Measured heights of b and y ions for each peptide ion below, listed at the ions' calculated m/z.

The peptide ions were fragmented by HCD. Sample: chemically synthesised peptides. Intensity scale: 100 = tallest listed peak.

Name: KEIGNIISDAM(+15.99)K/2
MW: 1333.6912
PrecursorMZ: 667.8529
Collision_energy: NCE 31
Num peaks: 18
147.113 100 y1+
258.145 21 b2+
294.148 26 y2+
365.185 42 y3+
371.229 32 b3+
480.212 16 y4+
542.293 53 b5+
567.244 53 y5+
655.377 26 b6+
680.328 42 y6+
793.412 16 y7+
907.455 21 y8+
964.477 47 y9+
970.520 21 b9+
1041.557 21 b10+
1077.561 68 y10+
1188.593 16 b11+
1206.604 42 y11+

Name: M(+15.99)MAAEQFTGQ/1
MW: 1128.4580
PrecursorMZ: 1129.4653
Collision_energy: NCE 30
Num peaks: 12
147.076 20 y1+
204.098 27 y2+
279.083 65 b2+
305.146 22 y3+
350.120 100 b3+
421.157 59 b4+
452.214 23 y4+
550.200 46 b5+
580.273 19 y5+
678.259 34 b6+
825.327 16 b7+
926.375 12 b8+

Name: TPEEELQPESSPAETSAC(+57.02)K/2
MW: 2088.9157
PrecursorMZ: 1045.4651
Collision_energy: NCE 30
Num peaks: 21
199.108 9 b2+
307.143 9 y2+
328.150 10 b3+
378.181 5 y3+
457.193 17 b4+
465.213 9 y4+
566.260 13 y5+
586.235 35 b5+
695.303 7 y6+
696.309 4 y13++
699.320 28 b6+
827.378 29 b7+
863.393 31 y8+
950.425 12 y9+
1037.457 17 y10+
1166.499 4 y11+
1227.538 3 b11+
1263.552 100 y12+
1391.611 5 y13+
1504.695 5 y14+
1633.737 1 y15+

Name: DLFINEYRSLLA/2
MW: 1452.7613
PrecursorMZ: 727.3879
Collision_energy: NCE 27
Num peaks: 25
203.139 58 y2+
229.118 58 b2+
316.223 2 y3+
376.187 99 b3+
403.255 3 y4+
483.256 2 y8++
489.271 18 b4+
526.264 9 b8++
539.798 3 y9++
559.356 14 y5+
569.780 23 b9++
603.314 8 b5+
613.332 10 y10++
626.322 7 b10++
682.864 4 b11++
722.420 32 y6+
732.356 7 b6+
851.462 22 y7+
895.420 1 b7+
965.505 100 y8+
1051.521 7 b8+
1078.589 44 y9+
1138.553 19 b9+
1225.658 14 y10+
1251.637 49 b10+

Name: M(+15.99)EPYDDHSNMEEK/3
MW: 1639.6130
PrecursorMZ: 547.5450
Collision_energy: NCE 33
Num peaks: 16
147.113 36 y1+
276.155 32 y2+
277.085 23 b2+
405.198 6 y3+
437.690 10 y7++
495.203 15 y8++
536.238 6 y4+
552.717 16 y9++
634.248 35 y10++
650.281 12 y5+
682.775 100 y11++
737.313 29 y6+
874.372 14 y7+
989.399 7 y8+
1104.426 15 y9+
1267.490 6 y10+

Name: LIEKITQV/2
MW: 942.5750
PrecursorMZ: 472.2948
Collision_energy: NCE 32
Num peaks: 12
118.086 46 y1+
227.175 52 b2+
246.145 19 y2+
347.193 24 y3+
356.218 8 b3+
460.277 6 y4+
484.313 31 b4+
588.372 18 y5+
597.397 15 b5+
698.445 15 b6+
717.414 100 y6+
830.498 29 y7+

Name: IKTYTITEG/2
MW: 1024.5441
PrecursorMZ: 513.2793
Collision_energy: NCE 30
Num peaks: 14
205.082 51 y2+
242.186 38 b2+
306.130 100 y3+
343.234 19 b3+
411.242 16 b7++
419.214 8 y4+
475.763 5 b8++
506.297 14 b4+
520.261 5 y5+
607.345 51 b5+
720.429 68 b6+
784.372 5 y7+
821.477 43 b7+
912.467 19 y8+

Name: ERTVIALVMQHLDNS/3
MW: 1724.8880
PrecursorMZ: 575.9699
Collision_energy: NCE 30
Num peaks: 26
106.050 15 y1+
220.093 7 y2+
243.637 1 b4++
335.120 1 y3+
335.698 12 b6++
392.240 12 b7++
422.685 1 y7++
441.774 5 b8++
486.267 17 b4+
507.294 1 b9++
564.279 2 y10++
585.263 14 y5+
599.351 25 b5+
639.853 15 b11++
670.388 100 b6+
696.395 5 b12++
713.321 9 y6+
753.909 38 b13++
783.472 92 b7+
810.930 17 b14++
844.362 30 y7+
882.541 25 b8+
943.430 15 y8+
1013.581 3 b9+
1056.514 3 y9+
1141.640 7 b10+

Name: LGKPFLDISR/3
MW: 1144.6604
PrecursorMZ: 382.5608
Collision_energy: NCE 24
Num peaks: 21
171.113 3 b2+
175.119 6 y1+
188.121 2 y3++
245.635 1 y4++
262.151 31 y2+
272.168 1 b5++
299.208 3 b3+
302.177 1 y5++
328.710 2 b6++
375.235 41 y3+
386.224 5 b7++
424.237 100 y7++
488.285 9 y8++
490.262 89 y4+
516.795 45 y9++
543.329 23 b5+
603.346 23 y5+
656.413 3 b6+
750.414 10 y6+
771.440 7 b7+
847.467 66 y7+

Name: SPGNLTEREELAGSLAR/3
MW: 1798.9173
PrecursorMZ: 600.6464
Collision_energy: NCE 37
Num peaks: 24
175.119 15 y1+
185.092 13 b2+
242.114 8 b3+
246.156 2 y2+
356.156 5 b4+
359.240 2 y3+
446.272 3 y4+
469.241 1 b5+
503.294 20 y5+
551.304 11 y10++
557.262 2 b10++
570.288 1 b6+
574.331 22 y6+
615.826 7 y11++
666.349 43 y12++
687.415 11 y7+
722.891 27 y13++
779.913 29 y14++
808.424 100 y15++
813.410 2 b16++
816.457 5 y8+
856.950 7 y16++
945.500 6 y9+
1113.517 2 b10+

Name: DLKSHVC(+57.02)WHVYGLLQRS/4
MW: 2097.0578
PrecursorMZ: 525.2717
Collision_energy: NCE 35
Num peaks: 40
106.050 11 y1+
229.118 11 b2+
252.150 8 y4++
262.151 7 y2+
291.156 7 b5++
308.692 3 y5++
340.690 2 b6++
357.213 2 b3+
388.519 24 b9+++
390.210 51 y3+
418.735 8 y7++
420.705 2 b7++
421.541 7 b10+++
444.245 2 b4+
475.896 3 b11+++
494.903 13 b12+++
503.294 61 y4+
536.799 8 y9++
552.281 6 y13+++
581.304 20 b5+
582.274 100 b9++
616.378 15 y5+
623.990 26 y15+++
629.838 3 y10++
631.809 23 b10++
661.684 2 y16+++
665.012 1 b16+++
673.399 83 y6+
709.854 10 y11++
713.340 2 b11++
741.851 14 b12++
759.388 7 y12++
798.393 5 b13++
827.917 2 y13++
836.462 55 y7+
840.403 2 b7+
871.433 3 y14++
935.531 7 y8+
1026.483 4 b8+
1072.590 2 y9+

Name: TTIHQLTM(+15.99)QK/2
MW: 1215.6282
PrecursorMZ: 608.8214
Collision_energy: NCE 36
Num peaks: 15
147.113 79 y1+
203.103 82 b2+
275.171 39 y2+
422.207 36 y3+
451.232 100 y7++
453.246 54 b4+
507.774 21 y8++
523.254 44 y4+
581.304 68 b5+
636.339 56 y5+
694.388 26 b6+
764.397 51 y6+
795.436 23 b7+
901.456 72 y7+
1014.540 15 y8+

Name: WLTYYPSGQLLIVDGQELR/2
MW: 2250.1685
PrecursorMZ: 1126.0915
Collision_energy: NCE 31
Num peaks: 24
175.119 8 y1+
288.203 9 y2+
300.171 38 b2+
401.218 37 b3+
417.246 4 y3+
545.304 1 y4+
564.282 13 b4+
602.326 87 y5+
717.353 31 y6+
727.345 17 b5+
762.923 27 y14++
816.421 43 y7+
844.454 19 y15++
929.505 36 y8+
1042.589 27 y9+
1096.510 1 b9+
1155.673 18 y10+
1209.594 2 b10+
1283.732 6 y11+
1340.753 7 y12+
1427.785 9 y13+
1524.838 100 y14+
1687.901 6 y15+
1850.965 2 y16+